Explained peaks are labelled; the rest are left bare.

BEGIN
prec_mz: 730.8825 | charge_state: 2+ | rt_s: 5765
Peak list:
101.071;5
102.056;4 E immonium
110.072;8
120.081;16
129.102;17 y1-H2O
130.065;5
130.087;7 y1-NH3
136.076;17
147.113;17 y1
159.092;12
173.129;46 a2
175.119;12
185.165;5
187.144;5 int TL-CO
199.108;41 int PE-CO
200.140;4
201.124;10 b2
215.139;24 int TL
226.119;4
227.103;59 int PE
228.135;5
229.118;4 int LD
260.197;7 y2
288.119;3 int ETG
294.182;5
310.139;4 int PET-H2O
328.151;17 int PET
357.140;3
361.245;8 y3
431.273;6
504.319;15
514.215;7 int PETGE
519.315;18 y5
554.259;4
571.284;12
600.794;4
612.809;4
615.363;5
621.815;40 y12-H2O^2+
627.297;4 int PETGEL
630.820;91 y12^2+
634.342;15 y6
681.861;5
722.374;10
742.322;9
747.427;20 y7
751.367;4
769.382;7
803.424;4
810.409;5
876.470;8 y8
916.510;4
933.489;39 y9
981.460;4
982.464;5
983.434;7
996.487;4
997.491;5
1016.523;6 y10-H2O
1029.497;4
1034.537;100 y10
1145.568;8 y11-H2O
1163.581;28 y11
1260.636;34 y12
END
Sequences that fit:
- SLPETGELDSATLK (very high, 99%)
PTMs: none | Theoretical neutral mass: 1459.7406 Da | Error: +6.7 ppm | Explained intensity: 75% | Observed mass: 1459.750 Da | Order not fixed by the main ion series: S1-L2, S10-A11

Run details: The biological source of the sample is Homo sapiens. Experimental condition: material: stimulated saliva; extract: LysC and trypsin digest; method: nano-LC C18 reversed phase, Q Exactive HF, top12 DDA HCD. Precursors were fragmented using HCD.